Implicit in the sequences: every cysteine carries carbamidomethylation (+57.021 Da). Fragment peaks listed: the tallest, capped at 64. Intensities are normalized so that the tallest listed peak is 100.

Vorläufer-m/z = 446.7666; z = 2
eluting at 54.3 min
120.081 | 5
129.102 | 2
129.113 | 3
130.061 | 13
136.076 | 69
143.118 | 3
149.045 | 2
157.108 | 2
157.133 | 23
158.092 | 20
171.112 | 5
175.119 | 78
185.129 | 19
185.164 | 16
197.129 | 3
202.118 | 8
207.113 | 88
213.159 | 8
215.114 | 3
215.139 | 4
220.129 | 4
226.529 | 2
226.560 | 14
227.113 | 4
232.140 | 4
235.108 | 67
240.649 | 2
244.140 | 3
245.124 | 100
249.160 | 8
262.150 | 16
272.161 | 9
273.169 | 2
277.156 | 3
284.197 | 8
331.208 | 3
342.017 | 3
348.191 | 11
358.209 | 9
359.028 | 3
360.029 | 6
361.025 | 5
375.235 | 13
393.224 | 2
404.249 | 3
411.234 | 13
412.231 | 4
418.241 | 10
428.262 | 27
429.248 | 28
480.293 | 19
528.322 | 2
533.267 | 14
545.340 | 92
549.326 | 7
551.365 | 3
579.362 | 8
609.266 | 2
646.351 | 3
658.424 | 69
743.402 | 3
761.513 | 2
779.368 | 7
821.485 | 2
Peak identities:
m/z 175.119: y1+ +R
m/z 262.150: y2+ +S
m/z 375.235: y3+ +I
m/z 545.340: y5+ +VA
m/z 658.424: y6+ +I
m/z 821.485: y7+ +Y
m/z 235.108: b2+ +AY
m/z 348.191: b3+ +I
m/z 157.108: y1-H2O+
m/z 158.092: y1-NH3+
m/z 244.140: y2-H2O+
m/z 245.124: y2-NH3+
m/z 358.209: y3-NH3+
m/z 428.262: y4-H2O+
m/z 429.248: b4-H2O+
m/z 207.113: a2+
m/z 143.118: internal VA-CO
m/z 157.133: internal AI-CO
m/z 171.112: internal VA
m/z 185.129: internal AI
m/z 185.164: internal IV-CO
m/z 213.159: internal IV
m/z 249.160: internal YI-CO
m/z 272.161: internal AIS
m/z 277.156: internal YI
m/z 284.197: internal IVA
m/z 129.113: imm. R
m/z 136.076: imm. Y
Proposed peptide: AYIVAISR
Estimated probability: 0.99
Competing matches: nothing close
Modified residues: none
Molecular formula: C41H69N11O11
Theoretical neutral mass: 891.5178 Da
Matched intensity: 80%
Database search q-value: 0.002
From protein: Glutamate dehydrogenase (Ferpe_1357, H9UD41)
Protein's organism: Fervidobacterium pennivorans
Neutral mass: 891.519 Da
Specificity: one end was not made by the enzyme
Residues whose order the peaks leave open: V4-A5

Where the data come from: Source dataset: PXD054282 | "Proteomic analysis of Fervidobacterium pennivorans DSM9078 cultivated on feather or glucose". Sample: Fervidobacterium pennivorans DSM 9078. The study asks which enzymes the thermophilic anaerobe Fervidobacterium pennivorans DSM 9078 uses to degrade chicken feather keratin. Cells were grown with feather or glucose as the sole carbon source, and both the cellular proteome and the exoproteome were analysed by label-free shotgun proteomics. Sample details: strain: DSM 9078; genome: CP003260. Enzymatic digestion was performed using trypsin. Note that the instrument was Orbitrap Exploris 480.